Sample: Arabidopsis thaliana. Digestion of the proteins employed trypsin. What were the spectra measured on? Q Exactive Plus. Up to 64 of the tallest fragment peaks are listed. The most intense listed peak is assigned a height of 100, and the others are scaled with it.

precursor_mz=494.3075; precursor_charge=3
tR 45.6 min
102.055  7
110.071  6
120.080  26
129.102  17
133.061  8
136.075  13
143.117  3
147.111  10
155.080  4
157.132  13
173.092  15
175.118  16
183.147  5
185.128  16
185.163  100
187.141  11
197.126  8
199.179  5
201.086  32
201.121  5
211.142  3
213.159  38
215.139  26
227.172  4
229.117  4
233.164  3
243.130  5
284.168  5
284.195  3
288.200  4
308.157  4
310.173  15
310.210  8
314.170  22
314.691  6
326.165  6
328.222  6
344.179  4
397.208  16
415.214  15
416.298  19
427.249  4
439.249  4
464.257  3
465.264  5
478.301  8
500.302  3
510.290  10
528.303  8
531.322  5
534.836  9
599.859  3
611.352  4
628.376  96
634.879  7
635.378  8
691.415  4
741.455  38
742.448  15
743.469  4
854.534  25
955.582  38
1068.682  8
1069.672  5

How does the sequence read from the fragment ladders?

The precursor ion at m/z 494.3075 carries charge 3+, so its neutral mass is 1479.901 Da.

y ions read from the C-terminal end; the starting point is water plus a proton (19.018):
y1 175.118: +156.100 = R
y2 288.200: +113.082 = L/I
y3 416.298: +128.098 = K
y4 531.322: +115.024 = D
y5 628.376: +97.054 = P
y6 741.455: +113.079 = L/I
y7 854.534: +113.079 = L/I
y8 955.582: +101.048 = T
y9 1068.682: +113.100 = L/I
Mass difference, last y ion to MH+: 412.23 = an unresolved gap

b series read N-terminus first; origin at a proton (1.007):
b2 213.159: +212.152 = possibly L/I + V (order not shown)
b3 284.195: +71.036 = A

From b 284.195, y 1068.682 and the neutral mass: 129.04 = E

Result: <gap 212.152>AELTLLPDKLR, incomplete where a mass is shown. L = Leu or Ile.

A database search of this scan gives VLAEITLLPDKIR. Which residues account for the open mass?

VL weighs 212.152, for the gap of 212.152.
Whole peptide: calculated 1479.902 Da, measured 1479.901.

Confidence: 0.99
Peak annotations: 102.055 immonium E, 157.132 int. LA-CO, 173.092 int. AE-CO, 175.118 y1, 183.147 int. LP-CO, 185.128 int. LA, 185.163 a2, 187.141 int. IT-CO, 197.126 int. IT-H2O, 199.179 int. LL-CO, 201.086 int. AE, 211.142 int. LP, 213.159 b2, 215.139 int. IT, 227.172 int. LL, 284.195 b3, 288.200 y2, 310.210 int. ITL-H2O, 314.170 int. LAE, 314.691 y5++, 328.222 int. ITL, 344.179 int. EIT, 415.214 int. AEIT, 416.298 y3, 427.249 int. LAEI, 439.249 int. LLPD, 478.301 y8++, 531.322 y4, 534.836 y9++, 611.352 y5-NH3, 628.376 y5, 634.879 y11++, 635.378 y11++ isotope, 691.415 y12++, 741.455 y6, 854.534 y7, 955.582 y8, 1068.682 y9